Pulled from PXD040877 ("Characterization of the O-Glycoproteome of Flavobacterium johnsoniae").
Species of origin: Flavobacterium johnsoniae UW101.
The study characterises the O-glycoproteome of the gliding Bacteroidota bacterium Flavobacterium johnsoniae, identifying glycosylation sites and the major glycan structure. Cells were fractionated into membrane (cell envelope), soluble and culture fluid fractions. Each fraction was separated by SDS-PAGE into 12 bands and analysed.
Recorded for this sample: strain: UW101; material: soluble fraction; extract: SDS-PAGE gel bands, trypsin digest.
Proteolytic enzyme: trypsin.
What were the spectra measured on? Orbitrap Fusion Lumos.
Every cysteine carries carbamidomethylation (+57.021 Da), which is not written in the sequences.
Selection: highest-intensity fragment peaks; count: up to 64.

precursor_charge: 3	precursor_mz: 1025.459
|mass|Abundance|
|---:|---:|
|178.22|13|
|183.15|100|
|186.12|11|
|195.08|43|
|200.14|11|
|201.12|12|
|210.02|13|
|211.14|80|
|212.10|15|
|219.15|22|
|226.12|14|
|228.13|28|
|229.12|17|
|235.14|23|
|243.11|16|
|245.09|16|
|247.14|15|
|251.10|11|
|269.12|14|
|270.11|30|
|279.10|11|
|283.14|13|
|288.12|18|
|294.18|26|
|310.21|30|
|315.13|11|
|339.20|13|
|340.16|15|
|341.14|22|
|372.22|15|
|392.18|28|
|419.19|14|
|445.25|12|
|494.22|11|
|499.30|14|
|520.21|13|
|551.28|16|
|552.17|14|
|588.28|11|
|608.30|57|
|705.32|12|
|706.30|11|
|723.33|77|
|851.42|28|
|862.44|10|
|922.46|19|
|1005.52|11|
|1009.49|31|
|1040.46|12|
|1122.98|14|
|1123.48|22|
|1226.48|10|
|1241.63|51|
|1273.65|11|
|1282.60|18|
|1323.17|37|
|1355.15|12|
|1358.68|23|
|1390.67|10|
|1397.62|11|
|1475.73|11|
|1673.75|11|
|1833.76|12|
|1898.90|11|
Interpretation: ETGAPIVYGPNAACEFDCISAKDGQEFK
Reliability: probable, 90%
Other candidates: none in contention
Mods: only the fixed ones
Monoisotopic mass: 3073.3797 Da
Organism: Flavobacterium johnsoniae
Observed mass: 3073.355 Da
Order not shown by the fragments: E1-G3, A4-A13, E15-F16, C18-I19, Q25-E26, F27-K28
Marked peaks: 226.12: internal GAP; 269.12: internal GPN; 270.11: b3-18; 283.14: internal PNA; 288.12: b3; 294.18: y2; 310.21: internal PIV; 315.13: internal GQE; 339.20: internal GAPI; 340.16: internal GPNA; 341.14: b4-18; 551.28: y4; 552.17: internal CEFD; 608.30: y5; 705.32: y6-18; 706.30: y6-17; 723.33: y6; 851.42: y7; 922.46: y8; 1009.49: y9; 1282.60: y11; 1397.62: y12; 1673.75: y14; 1833.76: y15